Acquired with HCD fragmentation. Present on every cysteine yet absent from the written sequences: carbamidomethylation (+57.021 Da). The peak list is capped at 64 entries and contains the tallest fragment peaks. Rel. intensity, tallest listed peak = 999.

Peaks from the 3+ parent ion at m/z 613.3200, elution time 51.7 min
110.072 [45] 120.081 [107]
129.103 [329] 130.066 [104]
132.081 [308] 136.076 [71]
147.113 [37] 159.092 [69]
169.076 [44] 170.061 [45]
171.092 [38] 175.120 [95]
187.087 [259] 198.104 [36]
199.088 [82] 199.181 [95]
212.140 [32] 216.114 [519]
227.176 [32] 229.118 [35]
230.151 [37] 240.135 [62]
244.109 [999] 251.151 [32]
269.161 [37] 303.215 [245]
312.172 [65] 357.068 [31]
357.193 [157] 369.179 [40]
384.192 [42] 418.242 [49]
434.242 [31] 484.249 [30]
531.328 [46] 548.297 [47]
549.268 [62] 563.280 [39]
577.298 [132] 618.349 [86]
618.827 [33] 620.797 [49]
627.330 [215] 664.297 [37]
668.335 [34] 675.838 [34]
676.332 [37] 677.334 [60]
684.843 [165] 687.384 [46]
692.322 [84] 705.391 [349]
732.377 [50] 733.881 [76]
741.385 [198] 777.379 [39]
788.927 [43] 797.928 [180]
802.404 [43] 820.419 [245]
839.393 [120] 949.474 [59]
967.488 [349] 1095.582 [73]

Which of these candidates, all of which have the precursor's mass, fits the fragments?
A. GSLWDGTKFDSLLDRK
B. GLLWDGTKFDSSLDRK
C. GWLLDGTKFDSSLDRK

GWLLDGTKFDSSLDRK, option C. In terms of matched b and y ions, the counts are 4 for A, 13 for B and 16 for C.

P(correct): 99%
Fragment matches: 120.081: immonium F, 129.103: y1-H2O, 147.113: y1, 159.092: immonium W, 199.181: int(LL-CO), 212.140: int(TK-H2O), 216.114: a2, 227.176: int(LL), 229.118: int(LD), 230.151: int(TK), 244.109: b2, 303.215: y2, 357.193: b3, 418.242: y3, 434.242: int(GTKF), 484.249: y8++, 531.328: y4, 548.297: y9++, 627.330: y11++, 675.838: y12-H2O++, 676.332: y12-NH3++, 684.843: y12++, 687.384: y6-H2O, 705.391: y6, 732.377: y13-H2O++, 741.385: y13++, 788.927: y14-H2O++, 797.928: y14++, 802.404: y7-H2O, 820.419: y7, 949.474: y8-H2O, 967.488: y8, 1095.582: y9